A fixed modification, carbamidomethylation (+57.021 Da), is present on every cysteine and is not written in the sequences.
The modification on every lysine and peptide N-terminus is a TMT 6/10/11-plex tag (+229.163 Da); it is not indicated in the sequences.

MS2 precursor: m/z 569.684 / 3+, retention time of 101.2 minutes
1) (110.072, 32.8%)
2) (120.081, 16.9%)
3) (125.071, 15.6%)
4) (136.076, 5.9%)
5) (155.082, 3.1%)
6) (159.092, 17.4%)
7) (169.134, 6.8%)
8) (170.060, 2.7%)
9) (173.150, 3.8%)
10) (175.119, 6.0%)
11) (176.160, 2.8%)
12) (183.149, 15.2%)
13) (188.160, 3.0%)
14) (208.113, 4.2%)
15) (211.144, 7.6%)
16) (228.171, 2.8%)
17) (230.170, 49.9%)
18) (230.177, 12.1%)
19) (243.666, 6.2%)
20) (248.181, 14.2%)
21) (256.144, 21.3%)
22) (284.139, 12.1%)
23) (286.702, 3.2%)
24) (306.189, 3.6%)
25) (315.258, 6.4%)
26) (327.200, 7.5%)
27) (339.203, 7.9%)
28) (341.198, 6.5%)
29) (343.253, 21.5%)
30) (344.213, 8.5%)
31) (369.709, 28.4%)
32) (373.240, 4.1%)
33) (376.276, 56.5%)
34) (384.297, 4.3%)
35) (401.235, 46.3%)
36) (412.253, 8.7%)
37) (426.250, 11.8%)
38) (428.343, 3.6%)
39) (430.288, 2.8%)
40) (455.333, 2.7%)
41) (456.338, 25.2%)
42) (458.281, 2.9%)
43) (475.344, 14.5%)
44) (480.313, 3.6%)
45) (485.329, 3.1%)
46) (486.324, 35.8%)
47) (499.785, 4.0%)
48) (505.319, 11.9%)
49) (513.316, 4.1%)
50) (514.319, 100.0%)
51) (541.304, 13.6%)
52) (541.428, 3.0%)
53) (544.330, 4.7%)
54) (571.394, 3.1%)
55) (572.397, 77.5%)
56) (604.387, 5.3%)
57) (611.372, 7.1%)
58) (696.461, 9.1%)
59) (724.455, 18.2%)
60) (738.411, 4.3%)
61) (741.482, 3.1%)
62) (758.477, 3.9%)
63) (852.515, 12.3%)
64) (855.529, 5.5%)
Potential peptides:
1) NGIPIQPWPVK 99%
Calculated monoisotopic mass: 1706.0285 Da | Intensity explained: 61% | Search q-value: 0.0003 | Source protein: 2'-5'-oligoadenylate synthase 3 (OAS3, Q9Y6K5) | Protein positions: 1074-1084 | Observed mass: 1706.030 Da
Annotation: [(159.092, "W immonium"), (183.149, "int IP-CO"), (211.144, "int IP"), (230.170, "tag ion"), (256.144, "int PW-CO"), (284.139, "int PW"), (286.702, "y3++"), (339.203, "int PIQ"), (344.213, "b1"), (373.240, "a2"), (376.276, "y1"), (401.235, "b2"), (475.344, "y2"), (486.324, "a3"), (514.319, "b3"), (572.397, "y3"), (611.372, "b4"), (696.461, "a5"), (724.455, "b5"), (758.477, "y4"), (852.515, "b6"), (855.529, "y5")]

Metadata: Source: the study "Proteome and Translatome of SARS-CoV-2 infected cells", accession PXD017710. Sample species: Homo sapiens. Experimental condition: run type: fraction series; material: cells; fraction: 8. The sample was digested using trypsin. Instrument: Q Exactive HF (fragmentation by HCD).